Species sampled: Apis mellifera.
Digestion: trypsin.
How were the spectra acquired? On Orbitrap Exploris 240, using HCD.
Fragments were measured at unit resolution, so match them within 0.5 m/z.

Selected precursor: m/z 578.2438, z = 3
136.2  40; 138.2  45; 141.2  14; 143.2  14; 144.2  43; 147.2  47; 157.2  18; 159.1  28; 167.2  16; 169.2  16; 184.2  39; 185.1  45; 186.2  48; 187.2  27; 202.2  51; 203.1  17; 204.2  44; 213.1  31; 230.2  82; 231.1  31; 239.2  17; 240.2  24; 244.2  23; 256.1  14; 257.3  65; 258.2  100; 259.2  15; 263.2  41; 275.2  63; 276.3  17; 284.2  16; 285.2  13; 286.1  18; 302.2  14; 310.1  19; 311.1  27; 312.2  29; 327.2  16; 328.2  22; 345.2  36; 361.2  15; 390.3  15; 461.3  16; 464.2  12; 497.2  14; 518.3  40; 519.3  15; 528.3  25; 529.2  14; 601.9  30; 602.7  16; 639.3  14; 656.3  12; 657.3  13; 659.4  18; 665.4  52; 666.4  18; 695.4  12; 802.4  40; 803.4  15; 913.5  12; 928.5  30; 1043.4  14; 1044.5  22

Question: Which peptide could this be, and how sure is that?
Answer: NDDADGTNQHFGADQK
ID confidence: 99%
Next best: none in contention

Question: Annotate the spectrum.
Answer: 138.2 (y(2)++), 147.2 (y(1)), 202.2 (a(2)), 213.1 (b(2)-NH3), 230.2 (b(2)), 257.3 (y(2)-H2O), 258.2 (y(2)-NH3), 275.2 (y(2)), 327.2 (b(3)-H2O), 345.2 (b(3)), 390.3 (y(3)), 461.3 (y(4)), 518.3 (y(5)), 519.3 (y(5) M+1), 601.9 (y(11)++), 659.4 (y(12)++), 665.4 (y(6)), 666.4 (y(6) M+1), 802.4 (y(7)), 1044.5 (y(9))

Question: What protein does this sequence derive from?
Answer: Nucleoplasmin-like protein isoform X1 (102655896, A0A7M7H195), residues 26 to 41.

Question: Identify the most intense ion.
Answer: Assignment for m/z 258.2: y(2)-NH3, i.e. the last 2 residues (QK), charge 1+ after loss of ammonia.